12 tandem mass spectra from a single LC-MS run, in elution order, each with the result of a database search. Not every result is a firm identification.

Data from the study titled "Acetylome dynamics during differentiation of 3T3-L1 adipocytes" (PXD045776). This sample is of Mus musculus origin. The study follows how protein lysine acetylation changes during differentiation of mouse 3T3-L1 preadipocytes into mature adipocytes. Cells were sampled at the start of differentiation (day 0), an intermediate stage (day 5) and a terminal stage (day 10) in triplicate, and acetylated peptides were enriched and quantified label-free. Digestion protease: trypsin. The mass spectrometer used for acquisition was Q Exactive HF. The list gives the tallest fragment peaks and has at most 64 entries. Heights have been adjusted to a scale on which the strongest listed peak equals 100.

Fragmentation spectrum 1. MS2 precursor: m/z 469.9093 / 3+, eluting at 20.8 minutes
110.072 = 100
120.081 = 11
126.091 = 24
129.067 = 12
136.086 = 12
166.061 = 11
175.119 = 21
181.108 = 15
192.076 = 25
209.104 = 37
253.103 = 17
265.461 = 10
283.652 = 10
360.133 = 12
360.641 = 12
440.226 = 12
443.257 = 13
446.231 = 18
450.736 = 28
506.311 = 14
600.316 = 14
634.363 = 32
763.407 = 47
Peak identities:
  110.07 imm. H
  763.41 y5
  209.10 b2
  634.36 y4
  450.74 y6 2+
  175.12 y1
  446.23 y10 3+
  181.11 a2
  600.32 y9 2+
  506.31 y3
  120.08 imm. F
Candidates, best first:
1. AHGELHEQFK(prop)R | 0.90
Monoisotopic mass: 1406.7055 Da
Share of listed intensity explained: 66%
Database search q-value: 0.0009
Protein match: Dedicator of cytokinesis protein 7 (Dock7, Q8R1A4)
Order not fixed by the main ion series: G3-L5, F9-K10

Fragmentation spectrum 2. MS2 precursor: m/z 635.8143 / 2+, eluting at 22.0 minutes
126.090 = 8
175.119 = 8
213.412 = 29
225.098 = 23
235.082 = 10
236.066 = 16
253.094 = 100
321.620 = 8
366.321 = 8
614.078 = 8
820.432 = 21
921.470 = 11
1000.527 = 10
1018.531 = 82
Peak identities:
  253.09 b2
  1018.53 y9
  225.10 a2
  820.43 y7
  921.47 y8
  235.08 b2-H2O
  1000.53 y9-H2O
  175.12 y1
Candidates, best first:
1. DHPTAATK(prop)MSR | 0.35

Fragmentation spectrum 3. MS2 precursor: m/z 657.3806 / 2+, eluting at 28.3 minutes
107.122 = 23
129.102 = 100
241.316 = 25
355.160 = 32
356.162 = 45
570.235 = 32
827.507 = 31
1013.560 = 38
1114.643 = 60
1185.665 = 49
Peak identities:
  1114.64 y9
  1185.67 y10
  1013.56 y8
  827.51 y6
Candidates, best first:
1. KATADNLIK(prop)QR | 0.35

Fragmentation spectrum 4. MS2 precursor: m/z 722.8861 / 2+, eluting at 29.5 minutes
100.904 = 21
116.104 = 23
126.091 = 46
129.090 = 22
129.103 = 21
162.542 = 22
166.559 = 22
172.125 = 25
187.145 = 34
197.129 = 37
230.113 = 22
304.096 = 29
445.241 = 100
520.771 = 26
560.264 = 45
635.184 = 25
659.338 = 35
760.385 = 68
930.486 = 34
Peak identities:
  445.24 y5
  760.39 y8
  126.09 imm. K(ac)-NH3
  560.26 y6
  197.13 b2-H2O
  659.34 y7
  187.15 a2
  930.49 y9
  520.77 b10-NH3 2+
  230.11 int. TQ
  129.10 y1-H2O
Candidates, best first:
1. ITATQK(ac)TVDGPSGK | 0.90
Monoisotopic mass: 1443.7569 Da
Share of listed intensity explained: 71%
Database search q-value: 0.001
Order not fixed by the main ion series: I1-Q5, G10-K14

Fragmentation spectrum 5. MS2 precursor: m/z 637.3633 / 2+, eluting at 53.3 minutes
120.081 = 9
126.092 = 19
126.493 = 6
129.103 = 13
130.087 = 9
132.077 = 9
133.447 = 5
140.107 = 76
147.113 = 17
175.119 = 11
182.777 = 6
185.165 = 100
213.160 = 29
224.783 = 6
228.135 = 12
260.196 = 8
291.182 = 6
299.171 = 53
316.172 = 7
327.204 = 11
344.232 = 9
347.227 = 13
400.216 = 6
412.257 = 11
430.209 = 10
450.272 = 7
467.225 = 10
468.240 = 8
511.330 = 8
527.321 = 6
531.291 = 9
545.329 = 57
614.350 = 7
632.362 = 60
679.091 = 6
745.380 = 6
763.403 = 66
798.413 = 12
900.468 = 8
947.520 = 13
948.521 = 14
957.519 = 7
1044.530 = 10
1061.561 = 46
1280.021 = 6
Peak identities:
  185.17 a2
  763.40 y7
  632.36 y6
  545.33 y5
  299.17 int. NK(prop)
  1061.56 y9
  213.16 b2
  147.11 y1
  948.52 y8 13C
  947.52 y8
  347.23 y3
  129.10 y1-H2O
  228.14 int. IN
  327.20 b3
  412.26 int. INK(prop)
  430.21 int. NK(prop)M
  1044.53 y9-NH3
  130.09 y1-NH3
  531.29 y9 2+
  511.33 b4
  260.20 y2
  614.35 y6-H2O
  527.32 y5-H2O
  745.38 y7-H2O
Candidates, best first:
1. VINK(prop)MSPTSLK | 0.90
Monoisotopic mass: 1272.7112 Da
Share of listed intensity explained: 71%
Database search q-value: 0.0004
Protein match: 3-hydroxyisobutyryl-CoA hydrolase, mitochondrial (Hibch, Q8QZS1)
Order not fixed by the main ion series: V1-I2, P7-T8

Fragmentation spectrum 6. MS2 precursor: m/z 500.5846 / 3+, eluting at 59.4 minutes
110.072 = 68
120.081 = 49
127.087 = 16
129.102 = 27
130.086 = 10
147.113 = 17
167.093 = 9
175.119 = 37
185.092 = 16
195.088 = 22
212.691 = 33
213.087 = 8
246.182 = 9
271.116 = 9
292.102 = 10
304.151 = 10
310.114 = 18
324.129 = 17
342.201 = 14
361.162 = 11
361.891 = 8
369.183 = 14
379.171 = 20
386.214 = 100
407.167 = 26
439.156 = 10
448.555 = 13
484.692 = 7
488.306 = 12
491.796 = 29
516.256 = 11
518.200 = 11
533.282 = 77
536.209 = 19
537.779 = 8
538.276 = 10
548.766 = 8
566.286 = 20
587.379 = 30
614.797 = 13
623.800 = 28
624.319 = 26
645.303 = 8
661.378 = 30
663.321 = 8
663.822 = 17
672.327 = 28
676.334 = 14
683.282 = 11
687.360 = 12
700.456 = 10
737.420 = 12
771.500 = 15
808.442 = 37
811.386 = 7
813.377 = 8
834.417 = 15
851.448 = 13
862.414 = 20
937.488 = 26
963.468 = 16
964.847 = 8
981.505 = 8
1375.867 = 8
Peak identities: none
Candidates, best first: no reliable match

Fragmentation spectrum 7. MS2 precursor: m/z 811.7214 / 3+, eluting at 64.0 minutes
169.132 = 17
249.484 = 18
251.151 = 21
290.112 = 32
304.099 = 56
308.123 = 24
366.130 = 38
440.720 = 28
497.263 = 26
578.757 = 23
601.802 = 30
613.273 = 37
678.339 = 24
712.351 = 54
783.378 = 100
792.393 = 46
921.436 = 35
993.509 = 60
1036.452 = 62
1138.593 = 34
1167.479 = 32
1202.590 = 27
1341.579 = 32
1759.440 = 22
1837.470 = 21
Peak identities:
  783.38 b7
  1036.45 y8
  993.51 b9
  712.35 b6
  792.39 y6
  613.27 b5
  921.44 y7
  1167.48 y9
  1341.58 y11
  440.72 b8 2+
  497.26 b9 2+
  678.34 y5
Candidates, best first:
1. FAQEHVAPLVSSMDENSK(prop)MEK | 0.85
2. FAQEHVAPLVSSMDENSKMEK(prop) | 0.05
Monoisotopic mass: 2432.1352 Da
Share of listed intensity explained: 60%
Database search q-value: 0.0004
Protein match: Short/branched chain specific acyl-CoA dehydrogenase, mitochondrial (Acadsb, Q9DBL1)
Order not fixed by the main ion series: F1-H5, S17-K21

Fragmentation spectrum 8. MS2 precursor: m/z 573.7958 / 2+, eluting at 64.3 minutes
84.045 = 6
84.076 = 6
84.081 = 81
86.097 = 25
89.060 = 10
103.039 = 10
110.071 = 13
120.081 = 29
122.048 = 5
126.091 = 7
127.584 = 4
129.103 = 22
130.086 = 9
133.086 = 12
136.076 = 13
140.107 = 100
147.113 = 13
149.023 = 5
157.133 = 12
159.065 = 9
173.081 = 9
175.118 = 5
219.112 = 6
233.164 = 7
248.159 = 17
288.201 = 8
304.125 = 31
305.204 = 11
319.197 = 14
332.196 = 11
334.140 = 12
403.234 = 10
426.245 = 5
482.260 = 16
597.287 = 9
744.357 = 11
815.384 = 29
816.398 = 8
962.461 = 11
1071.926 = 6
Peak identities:
  84.08 imm. K-NH3
  120.08 imm. F
  129.10 y1-H2O
  248.16 y2
  482.26 y4
  319.20 y3
  136.08 imm. Y
  147.11 y1
  157.13 a1
  334.14 int. AFD
  332.20 b2
  744.36 y6
  962.46 y8
  403.23 b3
  597.29 y5
  130.09 y1-NH3
Candidates, best first:
1. K(prop)FAFDYATK | 0.85
Monoisotopic mass: 1145.5757 Da
Share of listed intensity explained: 46%
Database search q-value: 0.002
Protein match: Isocitrate dehydrogenase [NAD] subunit, mitochondrial (Idh3b, Q91VA7)
Order not fixed by the main ion series: none

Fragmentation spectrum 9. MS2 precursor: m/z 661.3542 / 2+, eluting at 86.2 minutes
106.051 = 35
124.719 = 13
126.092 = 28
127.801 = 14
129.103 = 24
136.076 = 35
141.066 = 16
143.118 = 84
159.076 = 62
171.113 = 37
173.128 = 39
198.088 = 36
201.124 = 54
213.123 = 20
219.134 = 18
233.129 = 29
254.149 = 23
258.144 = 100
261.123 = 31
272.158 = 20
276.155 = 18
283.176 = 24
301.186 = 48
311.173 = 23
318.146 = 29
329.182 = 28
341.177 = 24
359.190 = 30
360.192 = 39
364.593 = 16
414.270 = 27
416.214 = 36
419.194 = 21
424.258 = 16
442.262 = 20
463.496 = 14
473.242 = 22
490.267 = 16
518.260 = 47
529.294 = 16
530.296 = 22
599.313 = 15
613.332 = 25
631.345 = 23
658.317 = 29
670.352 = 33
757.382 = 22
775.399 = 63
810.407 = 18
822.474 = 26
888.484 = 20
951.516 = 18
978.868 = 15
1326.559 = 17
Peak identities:
  258.14 b3
  775.40 b8
  159.08 b2
  201.12 y2-H2O
  360.19 int. PYV
  416.21 b5
  106.05 y1
  136.08 imm. Y
  359.19 b4
  658.32 b7-H2O
  318.15 int. GPY
  329.18 int. LGTG
  631.35 int. PYVLGT
  254.15 int. LGT-H2O
  530.30 int. PYVLG
  757.38 b8-H2O
  419.19 int. TGPY
  888.48 b9
  272.16 int. LGT
  219.13 y2
  276.16 y3
  529.29 y6-H2O
  141.07 b2-H2O
Candidates, best first:
1. TGVTGPYVLGTGLS | 0.99
Monoisotopic mass: 1320.6925 Da
Share of listed intensity explained: 48%
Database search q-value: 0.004
Protein match: ATP synthase peripheral stalk subunit b, mitochondrial (Atp5pb, Q9CQQ7)
Order not fixed by the main ion series: T1-G2, P6-V8, G10-T11

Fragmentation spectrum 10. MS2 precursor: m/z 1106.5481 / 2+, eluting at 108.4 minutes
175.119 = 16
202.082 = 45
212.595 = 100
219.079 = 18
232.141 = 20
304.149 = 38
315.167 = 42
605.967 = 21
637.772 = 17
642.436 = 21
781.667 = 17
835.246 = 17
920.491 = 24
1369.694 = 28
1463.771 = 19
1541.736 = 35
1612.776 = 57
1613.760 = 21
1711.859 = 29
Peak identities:
  1612.78 y14
  202.08 b2
  315.17 b3
  1541.74 y13
  1711.86 y15
  1369.69 y11
  642.44 y5
  232.14 y2
  175.12 y1
Candidates, best first:
1. SNIWVAGDAAC(cam)FYDIK(prop)LGR | 0.85
Monoisotopic mass: 2211.0783 Da
Share of listed intensity explained: 50%
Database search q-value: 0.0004
Order not fixed by the main ion series: S1-N2, G7-D8, A9-D14, I15-L17

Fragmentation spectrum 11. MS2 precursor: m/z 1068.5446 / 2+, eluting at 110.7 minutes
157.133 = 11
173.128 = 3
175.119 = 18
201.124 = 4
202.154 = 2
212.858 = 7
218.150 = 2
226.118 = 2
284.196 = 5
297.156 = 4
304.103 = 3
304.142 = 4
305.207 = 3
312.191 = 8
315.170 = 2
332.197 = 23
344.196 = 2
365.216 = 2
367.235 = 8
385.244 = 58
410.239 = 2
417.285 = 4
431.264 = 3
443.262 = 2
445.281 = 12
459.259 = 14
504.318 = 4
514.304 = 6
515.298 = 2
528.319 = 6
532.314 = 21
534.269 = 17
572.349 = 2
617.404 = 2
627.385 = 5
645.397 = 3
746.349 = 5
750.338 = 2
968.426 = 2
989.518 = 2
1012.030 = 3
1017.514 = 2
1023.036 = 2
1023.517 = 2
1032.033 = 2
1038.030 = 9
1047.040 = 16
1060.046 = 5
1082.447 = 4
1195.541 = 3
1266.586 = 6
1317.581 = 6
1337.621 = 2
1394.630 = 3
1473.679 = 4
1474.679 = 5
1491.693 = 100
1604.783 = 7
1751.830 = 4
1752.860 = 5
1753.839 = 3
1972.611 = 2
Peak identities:
  1491.69 y14
  385.24 b3
  332.20 int. K(prop)F
  532.31 b4
  175.12 y1
  534.27 y4
  445.28 int. K(prop)FI
  367.24 b3-H2O
  1604.78 y15
  1266.59 y11
  514.30 b4-H2O
  746.35 y14 2+
  284.20 int. VK(prop)
  1474.68 y14-NH3
  627.39 b5-H2O
  1060.05 parent-NH3 2+
  504.32 a4
  1751.83 y16
  1082.45 y9
  201.12 b2
  297.16 int. PGAA
  1473.68 y14-H2O
  173.13 a2
  1195.54 y10
  1394.63 y13
  431.26 int. VK(prop)F
  645.40 b5
  410.24 int. PGAAL
  617.40 a5
  750.34 y6
  1337.62 y12
  968.43 y8
  226.12 int. PGA
Candidates, best first:
1. TVK(prop)FIPGAALNSMTDMLDR | 0.90
Monoisotopic mass: 2135.0755 Da
Share of listed intensity explained: 73%
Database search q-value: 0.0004
Protein match: Isoleucine--tRNA ligase, mitochondrial (Iars2, Q8BIJ6)
Order not fixed by the main ion series: T1-V2, S12-M13, T14-D15, M16-D18

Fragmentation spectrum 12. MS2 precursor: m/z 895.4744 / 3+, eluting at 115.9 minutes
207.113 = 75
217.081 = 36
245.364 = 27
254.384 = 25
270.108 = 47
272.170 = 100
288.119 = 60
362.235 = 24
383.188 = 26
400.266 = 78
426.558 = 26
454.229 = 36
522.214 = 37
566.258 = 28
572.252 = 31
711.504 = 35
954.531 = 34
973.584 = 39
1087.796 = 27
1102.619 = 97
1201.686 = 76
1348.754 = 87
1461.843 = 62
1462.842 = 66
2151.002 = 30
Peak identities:
  272.17 y2
  1102.62 y8
  1348.75 y10
  400.27 y3
  1201.69 y9
  207.11 a2
  1462.84 y11 13C
  1461.84 y11
  288.12 int. SEA
  270.11 int. SEA-H2O
  973.58 y7
  522.21 b5
  217.08 int. SE
  954.53 y16 2+
Candidates, best first:
1. AYSEALAAFGNGALFVEK(prop)FIEKPR | 0.40